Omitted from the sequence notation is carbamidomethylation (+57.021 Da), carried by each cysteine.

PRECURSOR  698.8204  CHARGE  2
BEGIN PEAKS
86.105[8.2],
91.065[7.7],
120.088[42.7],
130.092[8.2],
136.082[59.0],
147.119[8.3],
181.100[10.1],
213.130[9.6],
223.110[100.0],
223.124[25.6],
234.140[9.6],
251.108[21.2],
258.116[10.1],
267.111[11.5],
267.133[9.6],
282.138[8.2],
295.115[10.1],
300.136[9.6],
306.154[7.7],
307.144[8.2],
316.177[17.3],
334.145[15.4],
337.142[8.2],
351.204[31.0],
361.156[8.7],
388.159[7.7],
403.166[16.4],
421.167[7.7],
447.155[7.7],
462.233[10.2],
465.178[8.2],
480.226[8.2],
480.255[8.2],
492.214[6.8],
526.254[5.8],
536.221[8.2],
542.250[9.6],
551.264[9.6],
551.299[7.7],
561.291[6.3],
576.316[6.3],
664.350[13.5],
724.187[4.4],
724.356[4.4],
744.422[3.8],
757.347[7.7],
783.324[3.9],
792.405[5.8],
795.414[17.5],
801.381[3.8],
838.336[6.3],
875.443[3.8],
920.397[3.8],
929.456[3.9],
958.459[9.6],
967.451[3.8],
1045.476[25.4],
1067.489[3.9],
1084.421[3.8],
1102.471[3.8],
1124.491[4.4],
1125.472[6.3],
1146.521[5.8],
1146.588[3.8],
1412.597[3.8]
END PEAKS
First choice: SYTSYMLAEGFK
Probability correct: 0.99
PTMs: none
Elemental formula: C64H93N13O20S
Explained intensity: 36%
Precursor neutral mass: 1395.626 Da
Order not shown by the fragments: S1-Y2, G10-K12
Matched peaks: 351.204 (y3 +GFK), 480.255 (y4 +E), 551.299 (y5 +A), 664.350 (y6 +L), 795.414 (y7 +M), 958.459 (y8 +Y), 1045.476 (y9 +S), 1146.521 (y10 +T), 251.108 (b2 +SY), 462.233 (y4-H2O), 334.145 (b3-H2O), 421.167 (b4-H2O), 223.110 (a2)

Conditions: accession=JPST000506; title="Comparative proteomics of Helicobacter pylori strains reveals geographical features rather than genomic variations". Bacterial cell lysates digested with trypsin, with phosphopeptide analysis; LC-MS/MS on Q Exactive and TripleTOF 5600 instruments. Experimental condition: organism: Helicobacter pylori. Proteins were cut into peptides with trypsin.